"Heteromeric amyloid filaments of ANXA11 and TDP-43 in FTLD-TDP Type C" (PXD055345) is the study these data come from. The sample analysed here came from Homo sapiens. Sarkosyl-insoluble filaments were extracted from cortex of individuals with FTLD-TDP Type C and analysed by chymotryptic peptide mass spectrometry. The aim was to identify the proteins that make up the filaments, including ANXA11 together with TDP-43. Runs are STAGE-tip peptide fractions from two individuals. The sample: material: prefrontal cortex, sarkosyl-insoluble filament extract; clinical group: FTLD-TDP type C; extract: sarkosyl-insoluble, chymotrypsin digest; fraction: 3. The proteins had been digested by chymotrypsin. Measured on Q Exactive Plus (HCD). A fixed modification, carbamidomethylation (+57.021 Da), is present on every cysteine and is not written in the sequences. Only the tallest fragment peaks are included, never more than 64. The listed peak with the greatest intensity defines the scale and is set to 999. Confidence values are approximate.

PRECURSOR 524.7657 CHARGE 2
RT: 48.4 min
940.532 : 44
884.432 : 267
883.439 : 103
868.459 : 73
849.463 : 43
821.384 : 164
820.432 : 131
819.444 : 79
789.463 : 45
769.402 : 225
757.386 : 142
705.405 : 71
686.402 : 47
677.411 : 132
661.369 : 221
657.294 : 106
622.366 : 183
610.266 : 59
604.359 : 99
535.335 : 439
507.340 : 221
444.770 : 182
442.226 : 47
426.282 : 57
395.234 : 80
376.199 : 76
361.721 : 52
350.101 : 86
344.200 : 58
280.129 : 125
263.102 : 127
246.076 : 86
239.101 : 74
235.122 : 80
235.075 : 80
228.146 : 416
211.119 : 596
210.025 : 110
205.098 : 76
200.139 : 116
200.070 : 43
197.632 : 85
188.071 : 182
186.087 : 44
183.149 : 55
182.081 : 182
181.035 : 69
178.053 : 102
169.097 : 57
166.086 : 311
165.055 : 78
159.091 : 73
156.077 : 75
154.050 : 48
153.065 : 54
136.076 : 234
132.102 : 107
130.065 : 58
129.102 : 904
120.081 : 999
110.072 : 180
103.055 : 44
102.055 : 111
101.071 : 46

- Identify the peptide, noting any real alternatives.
  ARPPISM[Oxidation]NF (0.99)

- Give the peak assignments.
  120.081 [F immonium], 166.086 [y1], 211.119 [b2-NH3], 228.146 [b2], 235.075 [int(SM[Oxidation])], 263.102 [y2-NH3], 280.129 [y2], 376.199 [b7-H2O++], 442.226 [b8++], 507.340 [a5], 535.335 [b5], 604.359 [b6-H2O], 622.366 [b6], 705.405 [b7-CH4SO], 757.386 [y7-CH4SO], 769.402 [b7], 819.444 [b8-CH4SO], 821.384 [y7], 883.439 [b8]

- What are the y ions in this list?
  y1, y2 and y7.

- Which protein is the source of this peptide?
  AP-2 complex subunit mu (AP2M1, Q96CW1), residues 382 to 390.